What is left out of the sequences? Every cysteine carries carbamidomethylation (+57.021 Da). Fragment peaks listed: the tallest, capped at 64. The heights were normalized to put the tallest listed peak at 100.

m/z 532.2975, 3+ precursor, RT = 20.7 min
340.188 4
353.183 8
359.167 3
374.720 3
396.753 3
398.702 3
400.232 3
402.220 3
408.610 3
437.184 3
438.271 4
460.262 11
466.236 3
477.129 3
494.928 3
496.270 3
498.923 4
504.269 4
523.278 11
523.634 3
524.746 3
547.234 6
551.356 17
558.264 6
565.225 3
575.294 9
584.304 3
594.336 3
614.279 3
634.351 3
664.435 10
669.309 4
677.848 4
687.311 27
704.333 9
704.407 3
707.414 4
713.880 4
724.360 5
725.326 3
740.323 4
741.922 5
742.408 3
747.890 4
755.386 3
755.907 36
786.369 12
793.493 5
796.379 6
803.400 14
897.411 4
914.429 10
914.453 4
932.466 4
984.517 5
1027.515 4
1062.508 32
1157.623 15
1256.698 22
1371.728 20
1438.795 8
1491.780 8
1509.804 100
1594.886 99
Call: LKD(-h2o)VLLQVEDERR, 70%
Fragment matches:
  396.753 b7^2
  438.271 b4
  460.262 y3
  466.236 y7^2
  551.356 b5
  558.264 y4-NH3
  575.294 y4
  664.435 b6
  687.311 y5-NH3
  704.333 y5
  786.369 y6-NH3
  803.400 y6
  914.429 y7-NH3
  1027.515 y8-NH3
  1157.623 y9
  1256.698 y10
  1594.886 p

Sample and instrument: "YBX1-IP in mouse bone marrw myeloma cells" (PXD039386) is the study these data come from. Material from Mus musculus was analysed. Proteins interacting with YBX1 were immunoprecipitated from total lysate of mouse bone marrow myeloma cells using a YBX1 antibody and identified by mass spectrometry. The sample: material: bone marrow myeloma cells; treatment: immunoprecipitation with anti-YBX1 antibody; extract: YBX1 immunoprecipitate, in-gel trypsin digest. Proteins were digested with trypsin. The peptide ions were fragmented by CID; the mass spectrometer was Q Exactive HF.